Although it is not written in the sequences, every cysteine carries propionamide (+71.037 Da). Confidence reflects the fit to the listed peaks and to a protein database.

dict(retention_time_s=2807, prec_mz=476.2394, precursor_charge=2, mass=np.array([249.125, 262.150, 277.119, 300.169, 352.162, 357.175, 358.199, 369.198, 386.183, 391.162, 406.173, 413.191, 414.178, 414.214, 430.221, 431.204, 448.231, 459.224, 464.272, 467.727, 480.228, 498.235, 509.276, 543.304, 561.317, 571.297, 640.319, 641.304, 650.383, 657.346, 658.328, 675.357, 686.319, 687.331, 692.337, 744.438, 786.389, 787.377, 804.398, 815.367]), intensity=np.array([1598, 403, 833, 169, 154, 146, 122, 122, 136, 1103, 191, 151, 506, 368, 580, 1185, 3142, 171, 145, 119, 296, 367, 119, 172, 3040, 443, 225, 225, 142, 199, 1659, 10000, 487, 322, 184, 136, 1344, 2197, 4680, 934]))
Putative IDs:
  FENLWSR: very high, 99%
PTMs: none; Molecular formula: C44H62N12O12; Precursor mass error: +3.4 ppm; Protein: Calcium/calmodulin-dependent protein kinase type II subunit alpha (CAMK2A, Q9UQM7); Position in protein: 399-405; Taxon: Homo sapiens; Peptide ends: one end was not made by the enzyme
Fragment annotation:
mz,ion
675.357,y5
804.398,y6
448.231,y3
561.317,y4
787.377,y6-NH3
658.328,y5-NH3
249.125,a2
786.389,y6-H2O
431.204,y3-NH3
391.162,b3
277.119,b2
430.221,y3-H2O
262.150,y2
414.214,internal-NLW
657.346,y5-H2O
543.304,y4-H2O
300.169,internal-LW
357.175,internal-ENL
467.727,precursor-NH3 2+

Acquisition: Sample species: Homo sapiens. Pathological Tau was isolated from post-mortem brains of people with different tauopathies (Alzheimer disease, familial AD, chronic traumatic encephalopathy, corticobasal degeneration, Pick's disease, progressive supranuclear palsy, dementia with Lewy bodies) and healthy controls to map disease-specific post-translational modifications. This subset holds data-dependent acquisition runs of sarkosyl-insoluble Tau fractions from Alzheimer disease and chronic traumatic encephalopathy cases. Sample conditions: material: cerebral cortex; clinical group: chronic traumatic encephalopathy; extract: sarkosyl-insoluble fraction. The proteins had been digested by trypsin. Instrument of acquisition: timsTOF Pro.